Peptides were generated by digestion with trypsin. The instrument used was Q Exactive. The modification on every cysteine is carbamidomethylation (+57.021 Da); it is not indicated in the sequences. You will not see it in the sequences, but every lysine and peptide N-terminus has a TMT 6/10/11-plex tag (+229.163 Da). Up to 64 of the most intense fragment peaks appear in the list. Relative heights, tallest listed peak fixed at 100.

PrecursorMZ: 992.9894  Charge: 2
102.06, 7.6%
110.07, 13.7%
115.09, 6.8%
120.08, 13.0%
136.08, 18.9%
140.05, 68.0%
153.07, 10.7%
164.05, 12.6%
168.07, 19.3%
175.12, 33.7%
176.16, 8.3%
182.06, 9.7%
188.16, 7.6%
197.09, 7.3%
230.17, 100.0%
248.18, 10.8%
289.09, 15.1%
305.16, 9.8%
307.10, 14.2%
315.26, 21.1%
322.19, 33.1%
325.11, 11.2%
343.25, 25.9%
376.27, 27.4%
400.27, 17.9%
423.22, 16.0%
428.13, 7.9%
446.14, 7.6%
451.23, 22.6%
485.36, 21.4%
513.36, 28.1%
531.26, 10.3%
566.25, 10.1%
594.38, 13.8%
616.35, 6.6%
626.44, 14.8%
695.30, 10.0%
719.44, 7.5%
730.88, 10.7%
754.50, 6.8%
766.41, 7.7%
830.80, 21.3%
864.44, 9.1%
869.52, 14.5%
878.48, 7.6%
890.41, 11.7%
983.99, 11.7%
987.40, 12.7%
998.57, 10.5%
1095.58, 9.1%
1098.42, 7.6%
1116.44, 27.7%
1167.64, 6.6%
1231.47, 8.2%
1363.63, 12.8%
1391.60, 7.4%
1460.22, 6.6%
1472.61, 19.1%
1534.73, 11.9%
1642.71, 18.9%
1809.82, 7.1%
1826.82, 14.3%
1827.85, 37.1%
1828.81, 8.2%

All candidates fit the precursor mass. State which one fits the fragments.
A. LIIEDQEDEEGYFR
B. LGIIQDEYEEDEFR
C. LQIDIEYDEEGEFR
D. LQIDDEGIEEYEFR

B: LGIIQDEYEEDEFR. Compare the matched b and y ions: 4 for A, 18 for B, 6 for C and 6 for D.

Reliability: confident, 99%
Matched peaks: immonium E = 102.06, immonium F = 120.08, immonium Y = 136.08, y1 = 175.12, tag ion = 230.17, y2-NH3 = 305.16, a1 = 315.26, y2 = 322.19, b1 = 343.25, b2 = 400.27, y3 = 451.23, a3 = 485.36, b3 = 513.36, y4 = 566.25, b4 = 626.44, y5 = 695.30, b5 = 754.50, b6 = 869.52, y7 = 987.40, b7 = 998.57, y8-H2O = 1098.42, y8 = 1116.44, y9 = 1231.47, y11 = 1472.61, b11 = 1534.73, y13 = 1642.71